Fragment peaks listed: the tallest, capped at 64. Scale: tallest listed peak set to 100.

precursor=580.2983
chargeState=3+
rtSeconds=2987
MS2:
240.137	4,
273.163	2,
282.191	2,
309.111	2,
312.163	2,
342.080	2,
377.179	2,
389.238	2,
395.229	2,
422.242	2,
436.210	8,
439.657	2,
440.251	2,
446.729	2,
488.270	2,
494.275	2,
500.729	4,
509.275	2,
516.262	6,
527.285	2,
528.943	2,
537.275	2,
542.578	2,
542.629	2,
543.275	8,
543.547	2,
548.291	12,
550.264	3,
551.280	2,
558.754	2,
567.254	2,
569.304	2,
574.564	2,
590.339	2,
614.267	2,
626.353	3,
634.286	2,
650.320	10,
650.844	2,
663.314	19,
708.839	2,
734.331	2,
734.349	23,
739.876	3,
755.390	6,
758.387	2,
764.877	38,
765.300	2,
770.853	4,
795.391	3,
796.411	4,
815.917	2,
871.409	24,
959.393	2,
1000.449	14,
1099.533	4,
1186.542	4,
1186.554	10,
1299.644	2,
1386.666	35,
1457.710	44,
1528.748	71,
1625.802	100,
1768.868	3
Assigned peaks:
548.29,y(4)
663.31,y(5) +D
734.35,y(6) +A
871.41,y(7) +H
436.21,y(7)^2
1000.45,y(8) +E
500.73,y(8)^2
1099.53,y(9) +V
550.26,y(9)^2
1186.55,y(10) +S
1299.64,y(11) +L
650.32,y(11)^2
1386.67,y(12) +S
1457.71,y(13) +A
1528.75,y(14) +A
764.88,y(14)^2
1625.80,y(15) +P
440.25,b(5)
422.24,b(5)-18
240.14,int(PAA)
527.29,int(PAASLS)
Potential peptides:
1) IPAASLSVEHADMLER, probability 0.99
Modified residues: none
Intensity explained: 80%
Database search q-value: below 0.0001
Stretches of unproven order: M13-R16

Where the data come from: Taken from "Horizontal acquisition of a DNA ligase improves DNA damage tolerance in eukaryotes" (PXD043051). Taxonomy: Adineta vaga. Sample details: material: whole animal soluble protein extract. Protein cleavage by trypsin. For these measurements the instrument was timsTOF Pro.